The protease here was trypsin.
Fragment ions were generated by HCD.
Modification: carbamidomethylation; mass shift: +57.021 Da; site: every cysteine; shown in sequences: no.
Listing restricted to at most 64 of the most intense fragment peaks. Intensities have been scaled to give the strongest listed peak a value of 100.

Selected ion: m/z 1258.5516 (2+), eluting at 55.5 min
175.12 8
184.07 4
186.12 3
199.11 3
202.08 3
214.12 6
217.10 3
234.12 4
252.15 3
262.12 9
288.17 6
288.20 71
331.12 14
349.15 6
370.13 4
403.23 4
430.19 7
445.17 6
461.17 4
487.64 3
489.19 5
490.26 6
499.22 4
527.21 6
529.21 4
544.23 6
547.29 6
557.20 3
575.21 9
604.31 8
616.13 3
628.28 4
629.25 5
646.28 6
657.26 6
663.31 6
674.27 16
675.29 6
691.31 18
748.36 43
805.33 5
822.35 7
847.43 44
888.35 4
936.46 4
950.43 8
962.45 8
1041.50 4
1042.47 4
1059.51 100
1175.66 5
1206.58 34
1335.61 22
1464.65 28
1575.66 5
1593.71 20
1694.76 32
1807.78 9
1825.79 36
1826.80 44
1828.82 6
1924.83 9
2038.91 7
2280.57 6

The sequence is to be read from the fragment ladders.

A neutral mass of 2515.089 Da follows from the precursor at m/z 1258.5516 with charge 2+.

y ions, from the C-terminus, starting at water plus a proton (19.018):
y1 175.12: +156.10 = R
y2 288.20: +113.08 = L/I
y3 403.23: +115.03 = D
y4 490.26: +87.03 = S
y5 547.29: +57.03 = G
y6 604.31: +57.02 = G
y8 748.36: +144.05 = a gap (could be G + S, in either order)
y9 847.43: +99.07 = V
y10 962.45: +115.02 = D
y11 1059.51: +97.06 = P
y12 1206.58: +147.07 = F
y13 1335.61: +129.03 = E
y14 1464.65: +129.04 = E
y15 1593.71: +129.06 = E
y16 1694.76: +101.05 = T
y(n) 2038.91: +344.15 = a gap, not read here
Beyond the last y ion, up to the whole peptide (MH+): 477.19 = a gap, not read here

For the b series, read from the N-terminus and start from a proton (1.007):
b2 262.12: +261.11 = a gap (could be F + N, in either order)
b3 349.15: +87.03 = S
b(n) 691.31: +342.16 = a gap, not read here
b(n) 822.35: +131.04 = M

From b 349.15, y 2038.91 and the neutral mass: 129.04 = E
From b 691.31, y 2038.91 and the neutral mass: 213.12 = a gap (could be G + R, or N + V, in either order)

Result: {261.11}SE{213.12}MTEEEFPDV{144.05}GGSDLR, incomplete where a mass is shown. I and L are not distinguished.

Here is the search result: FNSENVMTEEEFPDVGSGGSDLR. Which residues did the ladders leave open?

FN weighs 261.111, for the gap of 261.11.
NV weighs 213.111, for the gap of 213.12.
GS weighs 144.053, for the gap of 144.05.
Total: 2515.081 Da calculated, 2515.089 Da from the precursor.

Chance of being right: 99%
Peak annotations: y_1 = 175.12; y_2 = 288.20; y_3 = 403.23; y_4 = 490.26; y_5 = 547.29; y_6 = 604.31; y_8 = 748.36; y_9 = 847.43; y_10 = 962.45; y_11 = 1059.51; y_12 = 1206.58; y_13 = 1335.61; y_14 = 1464.65; y_15 = 1593.71; y_16 = 1694.76; y_19 = 2038.91; b_2 = 262.12; b_3 = 349.15; b_6 = 691.31; b_7 = 822.35; b_16 = 1825.79; y_11-H2O = 1041.50; y_11-NH3 = 1042.47; b_4-NH3 = 461.17; b_5-NH3 = 575.21; b_6-NH3 = 674.27; b_7-NH3 = 805.33; b_16-H2O = 1807.78; a_2 = 234.12; a_6 = 663.31; NV-CO internal = 186.12; NS internal = 202.08; NV internal = 214.12; NSE internal = 331.12; SENV internal = 430.19; NSEN internal = 445.17; b_16 13C = 1826.80